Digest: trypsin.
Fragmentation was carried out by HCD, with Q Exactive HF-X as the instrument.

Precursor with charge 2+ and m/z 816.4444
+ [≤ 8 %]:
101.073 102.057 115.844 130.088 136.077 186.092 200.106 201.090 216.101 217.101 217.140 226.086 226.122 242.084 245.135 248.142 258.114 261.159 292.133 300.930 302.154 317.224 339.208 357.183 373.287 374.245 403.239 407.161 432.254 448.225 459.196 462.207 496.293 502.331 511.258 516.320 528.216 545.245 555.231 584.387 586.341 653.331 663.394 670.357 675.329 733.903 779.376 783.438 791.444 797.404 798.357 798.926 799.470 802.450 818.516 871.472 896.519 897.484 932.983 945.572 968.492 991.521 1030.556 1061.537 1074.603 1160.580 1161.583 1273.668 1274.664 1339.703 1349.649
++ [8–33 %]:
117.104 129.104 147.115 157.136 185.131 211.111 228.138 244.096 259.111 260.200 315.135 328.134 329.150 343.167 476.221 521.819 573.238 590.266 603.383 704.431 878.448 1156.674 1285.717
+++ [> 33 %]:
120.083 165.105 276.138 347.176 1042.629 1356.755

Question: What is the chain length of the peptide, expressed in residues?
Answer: Length: 14 residues.

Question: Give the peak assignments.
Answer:
y1	147.115
y2	260.200
y3	373.287
y4	502.331
y5	603.383
y6	704.431
y8	945.572
y9	1042.629
y9²⁺	521.819
y10	1156.674
y11	1285.717
y12	1356.755
b2	276.138
b3	347.176
b4	476.221
b5	590.266
y1-H2O	129.104
y1-NH3	130.088
y13-H2O²⁺	733.903
b2-NH3	259.111
b4-NH3	459.196
b5-NH3	573.238
b7-NH3	798.357
a2	248.142
a4	448.225
int(QA)	200.106
int(AE)	201.090
int(EN-CO)	216.101
int(EN-H2O)	226.086
int(PQ)	226.122
int(EN)	244.096
int(AEN)	315.135
int(QAE)	329.150
int(PQL)	339.208
imm Q	101.073
imm E	102.057
imm F	120.083

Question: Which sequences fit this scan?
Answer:
1) FQAENPQLTTELIK | near certain

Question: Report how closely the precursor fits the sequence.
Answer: theoretical_mz=816.4356; error=+10.8 ppm.

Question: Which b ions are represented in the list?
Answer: b2, b3, b4 and b5.

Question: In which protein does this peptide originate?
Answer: Primosomal protein DnaI (CNY62_08840, A0A1D2JZY9, Brochothrix thermosphacta), residues 38 to 51 (shared; other genes: 1).